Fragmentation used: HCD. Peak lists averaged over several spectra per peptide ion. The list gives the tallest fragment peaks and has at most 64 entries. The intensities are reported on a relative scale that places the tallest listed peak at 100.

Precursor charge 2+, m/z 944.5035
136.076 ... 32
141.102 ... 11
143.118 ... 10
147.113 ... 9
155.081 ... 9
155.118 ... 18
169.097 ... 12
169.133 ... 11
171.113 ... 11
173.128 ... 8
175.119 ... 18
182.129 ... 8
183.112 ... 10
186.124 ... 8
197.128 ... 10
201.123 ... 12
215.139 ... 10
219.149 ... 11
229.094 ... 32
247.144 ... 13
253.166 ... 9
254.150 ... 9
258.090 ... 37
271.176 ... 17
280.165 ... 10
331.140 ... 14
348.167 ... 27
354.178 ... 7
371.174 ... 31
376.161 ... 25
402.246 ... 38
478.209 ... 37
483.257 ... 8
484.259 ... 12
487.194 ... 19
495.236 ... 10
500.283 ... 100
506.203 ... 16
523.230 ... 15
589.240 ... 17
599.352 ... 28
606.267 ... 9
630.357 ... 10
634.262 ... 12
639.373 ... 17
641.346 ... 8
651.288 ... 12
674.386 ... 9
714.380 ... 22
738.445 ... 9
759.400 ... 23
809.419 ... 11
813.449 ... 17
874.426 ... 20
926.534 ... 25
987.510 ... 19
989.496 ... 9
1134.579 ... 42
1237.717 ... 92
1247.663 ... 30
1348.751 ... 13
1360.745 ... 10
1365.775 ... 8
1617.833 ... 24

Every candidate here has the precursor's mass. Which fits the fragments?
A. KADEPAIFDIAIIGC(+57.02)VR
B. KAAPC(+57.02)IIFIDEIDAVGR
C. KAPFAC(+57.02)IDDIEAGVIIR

B fits best. Matched b and y fragment ions: 3 for A, 13 for B and 1 for C.

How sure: confident
Peaks accounted for:
  175.12 y1
  182.13 b2-H2O
  183.11 b2-NH3
  253.17 b3-H2O
  254.15 b3-NH3
  271.18 b3
  371.17 internal PC(+57.02)I
  402.25 y4
  484.26 internal PC(+57.02)II
  630.36 y6
  641.35 b6
  759.40 y7
  809.42 y14++
  874.43 y8
  987.51 y9
  1134.58 y10
  1247.66 y11
  1360.75 y12
  1617.83 y14